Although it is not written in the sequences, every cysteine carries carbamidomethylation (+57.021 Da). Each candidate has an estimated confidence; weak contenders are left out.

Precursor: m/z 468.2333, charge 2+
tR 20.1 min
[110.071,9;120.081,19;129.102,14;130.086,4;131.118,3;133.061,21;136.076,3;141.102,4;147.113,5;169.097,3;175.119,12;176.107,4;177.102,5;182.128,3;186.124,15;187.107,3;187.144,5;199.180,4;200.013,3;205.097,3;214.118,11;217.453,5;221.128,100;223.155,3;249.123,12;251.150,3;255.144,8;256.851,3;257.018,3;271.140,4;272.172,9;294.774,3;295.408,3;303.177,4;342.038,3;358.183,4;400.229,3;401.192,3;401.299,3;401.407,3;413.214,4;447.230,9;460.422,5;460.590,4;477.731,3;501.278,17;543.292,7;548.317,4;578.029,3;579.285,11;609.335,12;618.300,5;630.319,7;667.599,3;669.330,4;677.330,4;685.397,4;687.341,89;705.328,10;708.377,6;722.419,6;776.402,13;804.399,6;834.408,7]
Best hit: TFGETQPR (99%)
Modifications: none | Mass error: +1.3 ppm | Share of listed intensity explained: 52% | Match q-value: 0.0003 | Species: Phaffia rhodozyma | Order not fixed by the main ion series: none
Peak identities:
  120.081 imm. F
  175.119 y1
  177.102 int FG-CO
  205.097 int FG
  221.128 a2
  249.123 b2
  255.144 y2-NH3
  272.172 y2
  400.229 y3
  501.278 y4
  630.319 y5
  669.330 y6-H2O
  687.341 y6
  834.408 y7

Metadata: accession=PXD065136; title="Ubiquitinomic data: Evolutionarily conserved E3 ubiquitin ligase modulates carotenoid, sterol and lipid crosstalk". Organism of origin: Phaffia rhodozyma. The study asks how the E3 ubiquitin ligase PTR1 regulates carotenoid, sterol and lipid metabolism in the astaxanthin-producing yeast Xanthophyllomyces dendrorhous. Ubiquitinated peptides from wild-type strain CBS 6938 cells were compared with those from a PTR1-disrupted mutant. Conditions of this sample: strain: CBS 6938; genotype: wild type; material: cells; time: 12 h culture; extract: K-ε-GG ubiquitin remnant peptide enrichment. enzyme=trypsin. MS/MS on Q Exactive HF-X, fragmentation by HCD.